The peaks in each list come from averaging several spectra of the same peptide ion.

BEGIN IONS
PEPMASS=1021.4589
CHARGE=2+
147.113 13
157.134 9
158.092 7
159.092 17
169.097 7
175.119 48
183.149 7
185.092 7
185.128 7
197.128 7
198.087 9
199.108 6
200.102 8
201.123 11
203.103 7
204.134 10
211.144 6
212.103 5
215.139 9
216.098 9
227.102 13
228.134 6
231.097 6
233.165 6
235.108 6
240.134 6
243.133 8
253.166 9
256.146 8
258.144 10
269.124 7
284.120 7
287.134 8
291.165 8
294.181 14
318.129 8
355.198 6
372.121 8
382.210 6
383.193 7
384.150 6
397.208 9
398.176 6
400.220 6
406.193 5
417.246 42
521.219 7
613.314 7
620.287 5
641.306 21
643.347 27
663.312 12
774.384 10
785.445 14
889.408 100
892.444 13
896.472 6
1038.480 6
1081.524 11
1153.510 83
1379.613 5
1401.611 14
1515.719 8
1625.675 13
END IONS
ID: C(+39.99)DLLRPWNDPEMDIER (firm, 99%)
Share of listed intensity explained: 56% | Bonds covered: 8 of 15 | Organism: Escherichia coli
Ion assignments: y1-NH3 158.092, W immonium 159.092, y1 175.119, int. PE-CO 199.108, int. IE-CO 215.139, int. PE 227.102, int. IE 243.133, y2-NH3 287.134, b3 372.121, int. PWN 398.176, y3-NH3 400.220, y3 417.246, a5 613.314, b5 641.306, y5 663.312, y7 889.408, y14^2 892.444, b8 1038.480, b9 1153.510, b11 1379.613, y11 1401.611, b13 1625.675

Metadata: Origin (species): Escherichia coli. Fragmentation technique: HCD.